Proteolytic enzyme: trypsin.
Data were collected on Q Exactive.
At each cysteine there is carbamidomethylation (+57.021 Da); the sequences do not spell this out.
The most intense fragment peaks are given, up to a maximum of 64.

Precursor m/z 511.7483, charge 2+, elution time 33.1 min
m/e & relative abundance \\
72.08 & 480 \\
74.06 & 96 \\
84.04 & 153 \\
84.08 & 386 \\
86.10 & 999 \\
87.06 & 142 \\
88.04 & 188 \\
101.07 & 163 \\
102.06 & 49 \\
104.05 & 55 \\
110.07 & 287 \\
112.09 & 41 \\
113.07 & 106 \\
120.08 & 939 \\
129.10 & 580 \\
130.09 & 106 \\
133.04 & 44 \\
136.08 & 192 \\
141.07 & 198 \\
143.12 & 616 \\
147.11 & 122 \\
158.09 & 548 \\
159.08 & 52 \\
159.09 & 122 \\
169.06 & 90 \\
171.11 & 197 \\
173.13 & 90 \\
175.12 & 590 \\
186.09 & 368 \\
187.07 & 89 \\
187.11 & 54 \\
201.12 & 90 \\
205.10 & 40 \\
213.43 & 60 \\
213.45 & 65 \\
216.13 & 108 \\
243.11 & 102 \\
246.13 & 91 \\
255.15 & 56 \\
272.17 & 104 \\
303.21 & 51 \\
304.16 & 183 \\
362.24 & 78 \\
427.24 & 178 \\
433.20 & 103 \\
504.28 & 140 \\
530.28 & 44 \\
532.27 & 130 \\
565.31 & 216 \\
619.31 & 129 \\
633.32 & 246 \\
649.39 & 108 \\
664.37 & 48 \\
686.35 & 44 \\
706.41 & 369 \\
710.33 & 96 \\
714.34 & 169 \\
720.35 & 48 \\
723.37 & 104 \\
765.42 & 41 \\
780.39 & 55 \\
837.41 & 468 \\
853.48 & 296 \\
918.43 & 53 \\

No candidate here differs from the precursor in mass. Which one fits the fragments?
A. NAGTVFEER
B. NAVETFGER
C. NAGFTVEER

The peptide is NAGFTVEER (C). The b and y ion matches total 7 for A, 4 for B and 9 for C.

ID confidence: 99%
Marked peaks:
72.08: imm V
74.06: imm T
84.04: imm E-H2O
87.06: a1
102.06: imm E
112.09: imm R-NH3
120.08: imm F
158.09: a2
169.06: b2-NH3
175.12: y1
186.09: b2
243.11: b3
304.16: y2
433.20: y3
532.27: y4
633.32: y5
780.39: y6
837.41: y7
Likely also present: GLFGSSISKK, 2+, precursor 512.30. Ions: y1 147.11, b2 171.11, y3 362.24, y6 649.39, y7 706.41, y8 853.48